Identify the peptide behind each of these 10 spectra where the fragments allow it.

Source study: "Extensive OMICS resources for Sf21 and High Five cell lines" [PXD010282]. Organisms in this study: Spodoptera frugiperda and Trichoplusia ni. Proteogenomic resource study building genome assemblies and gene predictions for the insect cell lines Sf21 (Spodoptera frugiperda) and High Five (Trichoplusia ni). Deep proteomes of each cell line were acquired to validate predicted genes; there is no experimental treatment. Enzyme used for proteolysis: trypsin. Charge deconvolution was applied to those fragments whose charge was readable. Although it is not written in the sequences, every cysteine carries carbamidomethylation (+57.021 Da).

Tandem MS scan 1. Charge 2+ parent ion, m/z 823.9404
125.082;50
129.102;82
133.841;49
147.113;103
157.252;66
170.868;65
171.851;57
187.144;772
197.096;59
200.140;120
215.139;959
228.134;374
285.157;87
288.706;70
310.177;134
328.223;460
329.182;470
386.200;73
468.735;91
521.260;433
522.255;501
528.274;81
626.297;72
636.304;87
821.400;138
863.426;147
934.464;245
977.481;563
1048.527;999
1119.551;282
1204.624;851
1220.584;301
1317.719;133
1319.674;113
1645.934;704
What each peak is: 129.102: y1-H2O, 147.113: y1, 187.144: a2, 200.140: internal LN-CO, 215.139: b2, 228.134: internal LN, 285.157: internal GLN, 310.177: y2, 328.223: b3, 522.255: y4, 636.304: y5, 863.426: y8, 934.464: y9, 1119.551: y11, 1220.584: y12, 1319.674: y13
Plausible peptides:
1. TLIVTNAAGGLNPN[+0.9840]YK, probability 0.98

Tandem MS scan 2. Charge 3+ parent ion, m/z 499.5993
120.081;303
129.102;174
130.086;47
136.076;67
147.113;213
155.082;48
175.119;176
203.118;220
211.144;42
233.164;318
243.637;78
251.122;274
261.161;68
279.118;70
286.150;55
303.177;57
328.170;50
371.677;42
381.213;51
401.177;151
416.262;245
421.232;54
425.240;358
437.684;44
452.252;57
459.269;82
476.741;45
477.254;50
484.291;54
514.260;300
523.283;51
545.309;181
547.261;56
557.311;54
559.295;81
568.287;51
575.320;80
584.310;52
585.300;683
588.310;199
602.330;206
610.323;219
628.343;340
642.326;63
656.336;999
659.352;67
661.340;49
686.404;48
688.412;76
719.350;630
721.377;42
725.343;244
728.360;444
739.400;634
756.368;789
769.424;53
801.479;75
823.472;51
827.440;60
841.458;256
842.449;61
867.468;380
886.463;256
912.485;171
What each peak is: 175.119: y1, 286.150: y2-NH3, 303.177: y2, 401.177: b3, 416.262: y3, 421.232: y8²⁺, 476.741: b10²⁺, 514.260: b4, 545.309: y4, 584.310: y5-H2O, 585.300: b5, 602.330: y5, 628.343: a6, 642.326: y6-NH3, 656.336: b6, 659.352: y6, 728.360: y7, 769.424: b7, 841.458: y8, 912.485: y9
Plausible peptides:
1. DREIAALS[-18.0106]GGELQR, probability 0.90

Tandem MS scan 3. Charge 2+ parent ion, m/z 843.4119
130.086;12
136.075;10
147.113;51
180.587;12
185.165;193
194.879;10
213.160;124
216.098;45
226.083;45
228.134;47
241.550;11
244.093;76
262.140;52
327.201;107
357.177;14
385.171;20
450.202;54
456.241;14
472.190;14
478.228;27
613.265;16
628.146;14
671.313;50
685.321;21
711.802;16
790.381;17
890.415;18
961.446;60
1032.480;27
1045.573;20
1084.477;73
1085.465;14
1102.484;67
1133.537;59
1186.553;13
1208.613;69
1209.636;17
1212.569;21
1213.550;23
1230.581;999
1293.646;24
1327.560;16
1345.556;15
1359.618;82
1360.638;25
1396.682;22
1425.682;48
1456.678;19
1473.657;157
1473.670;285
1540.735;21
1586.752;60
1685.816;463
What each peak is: none
Plausible peptides: none found

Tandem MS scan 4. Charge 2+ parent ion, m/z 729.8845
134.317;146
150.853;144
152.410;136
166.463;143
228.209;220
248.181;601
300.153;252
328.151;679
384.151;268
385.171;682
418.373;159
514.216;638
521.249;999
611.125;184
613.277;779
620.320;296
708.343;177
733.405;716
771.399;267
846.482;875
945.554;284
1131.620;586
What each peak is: 300.153: a3, 328.151: b3, 385.171: b4, 514.216: b5, 521.249: y5, 613.277: b6, 620.320: y6, 733.405: y7, 846.482: y8, 945.554: y9, 1131.620: y11
Plausible peptides:
1. [+27.9949]-ADIGEVLLVGGMTR, probability 0.90

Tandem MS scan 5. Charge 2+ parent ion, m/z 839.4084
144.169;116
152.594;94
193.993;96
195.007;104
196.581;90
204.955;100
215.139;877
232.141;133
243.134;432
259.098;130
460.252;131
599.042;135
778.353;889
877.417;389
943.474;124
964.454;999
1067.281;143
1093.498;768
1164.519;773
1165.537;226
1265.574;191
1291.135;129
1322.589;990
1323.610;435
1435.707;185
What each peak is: 215.139: a2, 232.141: y2, 243.134: b2, 460.252: y4, 778.353: y7, 877.417: y8, 964.454: y9, 1093.498: y10, 1265.574: y12, 1322.589: y13
Plausible peptides:
1. EILGTAQ[+0.9840]SVGCTVEGR, probability 0.99

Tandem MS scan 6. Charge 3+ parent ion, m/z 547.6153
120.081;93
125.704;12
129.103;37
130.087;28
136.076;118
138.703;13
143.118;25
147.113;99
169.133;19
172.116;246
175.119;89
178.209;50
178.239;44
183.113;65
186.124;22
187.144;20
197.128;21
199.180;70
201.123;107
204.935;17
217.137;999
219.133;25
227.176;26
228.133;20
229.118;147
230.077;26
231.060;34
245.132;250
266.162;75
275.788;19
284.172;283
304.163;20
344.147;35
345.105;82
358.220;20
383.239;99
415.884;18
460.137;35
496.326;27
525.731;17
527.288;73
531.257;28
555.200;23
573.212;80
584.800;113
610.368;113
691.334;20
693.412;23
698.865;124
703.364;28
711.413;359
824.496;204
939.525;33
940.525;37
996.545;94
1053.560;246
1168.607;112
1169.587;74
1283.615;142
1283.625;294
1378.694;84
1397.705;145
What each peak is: 129.103: y1-H2O, 130.087: y1-NH3, 147.113: y1, 199.180: internal IL-CO, 201.123: internal LD-CO, 217.137: a2, 227.176: internal IL, 228.133: internal NL, 229.118: internal LD, 230.077: internal DGG, 231.060: internal DD, 245.132: b2, 266.162: y2-H2O, 284.172: y2, 344.147: internal LDD, 345.105: internal DDGG, 358.220: b3, 383.239: y3, 496.326: y4, 527.288: y10²⁺, 584.800: y11²⁺, 610.368: y5, 693.412: y6-H2O, 698.865: y13²⁺, 711.413: y6, 824.496: y7, 939.525: y8, 940.525: y8 iso1, 996.545: y9, 1053.560: y10, 1168.607: y11, 1283.625: y12, 1378.694: y13-H2O
Plausible peptides:
1. MILDDGGDLTNLVHK, probability 0.99

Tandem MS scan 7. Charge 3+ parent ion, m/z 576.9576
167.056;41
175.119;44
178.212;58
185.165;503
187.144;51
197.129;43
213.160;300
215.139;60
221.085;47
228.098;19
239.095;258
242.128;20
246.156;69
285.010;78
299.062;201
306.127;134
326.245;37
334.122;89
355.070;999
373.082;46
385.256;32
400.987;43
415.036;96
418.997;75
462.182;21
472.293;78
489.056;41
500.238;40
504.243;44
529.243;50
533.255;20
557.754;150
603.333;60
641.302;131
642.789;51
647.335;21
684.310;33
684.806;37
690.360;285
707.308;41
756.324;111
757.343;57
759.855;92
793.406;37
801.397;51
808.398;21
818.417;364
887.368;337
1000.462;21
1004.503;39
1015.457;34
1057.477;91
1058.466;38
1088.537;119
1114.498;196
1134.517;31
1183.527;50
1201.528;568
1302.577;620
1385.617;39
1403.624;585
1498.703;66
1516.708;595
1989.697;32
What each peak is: 175.119: y1, 185.165: a2, 187.144: internal LT-CO, 197.129: internal LT-H2O, 213.160: b2, 215.139: internal LT, 246.156: y2, 326.245: b3, 504.243: y4, 529.243: y9²⁺, 557.754: y10²⁺, 641.302: y5, 642.789: y12-H2O²⁺, 756.324: y6, 808.398: y15²⁺, 887.368: y7, 1000.462: y8, 1057.477: y9, 1114.498: y10, 1183.527: y11-H2O, 1201.528: y11, 1302.577: y12, 1385.617: y13-H2O, 1403.624: y13, 1498.703: y14-H2O, 1516.708: y14
Plausible peptides:
1. LVLTTSGGIMDHEEAR, probability 0.99

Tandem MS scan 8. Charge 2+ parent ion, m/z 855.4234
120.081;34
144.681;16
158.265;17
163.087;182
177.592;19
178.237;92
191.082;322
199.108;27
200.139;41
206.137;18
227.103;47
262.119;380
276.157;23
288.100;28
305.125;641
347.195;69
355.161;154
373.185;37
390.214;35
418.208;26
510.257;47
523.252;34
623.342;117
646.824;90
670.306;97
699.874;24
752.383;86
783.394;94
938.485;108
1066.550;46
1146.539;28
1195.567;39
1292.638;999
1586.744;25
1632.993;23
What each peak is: 120.081: imm(F), 163.087: a1, 191.082: b1, 199.108: internal PE-CO, 227.103: internal PE, 276.157: y2, 288.100: b2-NH3, 305.125: b2, 347.195: y3, 355.161: internal PEQ, 390.214: a3, 418.208: b3, 510.257: y4, 623.342: y5, 646.824: y11²⁺, 670.306: internal PEQSVE, 752.383: y6, 938.485: y8, 1066.550: y9, 1292.638: y11
Plausible peptides:
1. [+43.0058]-FNIPEQSVELYAEK, probability 0.85

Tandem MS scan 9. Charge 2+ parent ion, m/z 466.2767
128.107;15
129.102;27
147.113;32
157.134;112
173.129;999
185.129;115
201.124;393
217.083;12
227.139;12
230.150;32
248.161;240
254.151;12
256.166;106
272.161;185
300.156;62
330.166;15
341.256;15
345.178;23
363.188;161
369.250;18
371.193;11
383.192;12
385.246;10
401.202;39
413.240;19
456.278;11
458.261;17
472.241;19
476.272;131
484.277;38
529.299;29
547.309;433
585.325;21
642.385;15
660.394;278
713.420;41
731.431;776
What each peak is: 129.102: y1-H2O, 147.113: y1, 157.134: internal LA-CO, 173.129: a2, 185.129: internal LA, 201.124: b2, 217.083: internal DT, 230.150: y2-H2O, 248.161: y2, 254.151: b3-H2O, 256.166: internal AIA, 272.161: b3, 300.156: internal ALD, 330.166: internal LDT, 345.178: y3-H2O, 363.188: y3, 369.250: internal LAIA, 385.246: b4, 401.202: internal ALDT, 413.240: internal IALD, 456.278: b5, 458.261: y4-H2O, 476.272: y4, 529.299: y5-H2O, 547.309: y5, 642.385: y6-H2O, 660.394: y6, 713.420: y7-H2O, 731.431: y7
Plausible peptides:
1. SLAIALDTK, probability 0.99

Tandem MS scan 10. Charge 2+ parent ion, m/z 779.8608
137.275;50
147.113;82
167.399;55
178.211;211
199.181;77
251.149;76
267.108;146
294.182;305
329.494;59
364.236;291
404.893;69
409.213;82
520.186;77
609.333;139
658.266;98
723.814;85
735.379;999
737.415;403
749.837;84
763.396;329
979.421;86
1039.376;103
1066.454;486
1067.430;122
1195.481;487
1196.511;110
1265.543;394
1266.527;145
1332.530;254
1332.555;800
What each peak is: 147.113: y1, 199.181: a2, 267.108: internal HE, 294.182: y2, 364.236: b3, 409.213: y3, 658.266: y11-NH3²⁺, 979.421: y8, 1066.454: y9, 1195.481: y10, 1265.543: b11, 1332.555: y11
Plausible peptides:
1. IIHESGFTNEDFK, carrying a sodium ion in place of a proton (+21.982 Da) at an undetermined site, probability 0.90